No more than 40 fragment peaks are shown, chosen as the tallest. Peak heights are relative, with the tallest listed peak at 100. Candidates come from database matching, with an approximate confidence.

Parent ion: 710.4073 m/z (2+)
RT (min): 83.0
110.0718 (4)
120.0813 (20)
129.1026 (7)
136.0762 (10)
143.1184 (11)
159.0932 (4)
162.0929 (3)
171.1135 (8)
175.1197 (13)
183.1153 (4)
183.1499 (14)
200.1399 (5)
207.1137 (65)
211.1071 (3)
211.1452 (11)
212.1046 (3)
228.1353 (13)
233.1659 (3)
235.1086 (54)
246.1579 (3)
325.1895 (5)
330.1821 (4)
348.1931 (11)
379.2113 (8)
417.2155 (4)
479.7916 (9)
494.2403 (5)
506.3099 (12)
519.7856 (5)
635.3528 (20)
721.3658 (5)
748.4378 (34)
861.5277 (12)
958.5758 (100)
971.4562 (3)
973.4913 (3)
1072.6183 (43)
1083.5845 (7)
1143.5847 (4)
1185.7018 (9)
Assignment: SFINPIIEFLAR
Est. probability: 0.90
Modifications: none | Chemical formula: C68H106N16O17 | Calculated monoisotopic mass: 1418.7922 Da | Error: +5.5 ppm | Bonds covered: 9 of 11 | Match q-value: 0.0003 | Measured neutral mass: 1418.800 Da | Order not shown by the fragments: S1-F2, F9-L10
Ions assigned:
175.12: y1
246.16: y2
506.31: y4
635.35: y5
748.44: y6
861.53: y7
958.58: y8
479.79: y8^2+
1072.62: y9
1185.70: y10
235.11: b2
348.19: b3
330.18: b3-18
207.11: a2
183.15: internal PI-28
200.14: internal IN-28
211.15: internal PI
212.10: internal NP
228.14: internal IN
325.19: internal INP
120.08: Imm-F

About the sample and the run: The enzyme used for digestion was trypsin. Fragment ions were generated by HCD.